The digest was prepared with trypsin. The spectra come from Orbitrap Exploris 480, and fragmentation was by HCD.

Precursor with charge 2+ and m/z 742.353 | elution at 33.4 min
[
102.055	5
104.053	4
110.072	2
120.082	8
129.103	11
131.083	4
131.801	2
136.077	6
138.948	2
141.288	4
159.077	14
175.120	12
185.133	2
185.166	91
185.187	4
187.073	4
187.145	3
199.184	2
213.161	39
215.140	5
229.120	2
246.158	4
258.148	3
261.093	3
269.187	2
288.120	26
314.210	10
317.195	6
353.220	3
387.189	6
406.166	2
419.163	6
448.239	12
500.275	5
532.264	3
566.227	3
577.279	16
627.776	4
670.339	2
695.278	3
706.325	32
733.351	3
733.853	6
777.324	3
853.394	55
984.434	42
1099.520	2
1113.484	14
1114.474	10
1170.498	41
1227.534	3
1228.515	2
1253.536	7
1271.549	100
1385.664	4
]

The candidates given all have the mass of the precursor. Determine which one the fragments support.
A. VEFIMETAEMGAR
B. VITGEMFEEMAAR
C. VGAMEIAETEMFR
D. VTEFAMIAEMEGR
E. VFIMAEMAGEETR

The answer is B. Count of matched b and y ions: 3 for A, 14 for B, 1 for C, 1 for D and 1 for E.

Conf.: 99%
Identified fragments: 175.120 is y1, 246.158 is y2, 317.195 is y3, 448.239 is y4, 577.279 is y5, 706.325 is y6, 853.394 is y7, 984.434 is y8, 1113.484 is y9, 1170.498 is y10, 1271.549 is y11, 213.161 is b2, 314.210 is b3, 500.275 is b5, 1253.536 is y11-H2O, 353.220 is b4-H2O, 185.166 is a2, 733.351 is p-H2O^2+, 131.083 is int(TG-CO), 159.077 is int(TG), 187.073 is int(GE), 187.145 is int(IT-CO), 215.140 is int(IT), 261.093 is int(EM), 288.120 is int(TGE), 406.166 is int(FEE), 419.163 is int(TGEM), 102.055 is Imm-E, 104.053 is Imm-M, 120.082 is Imm-F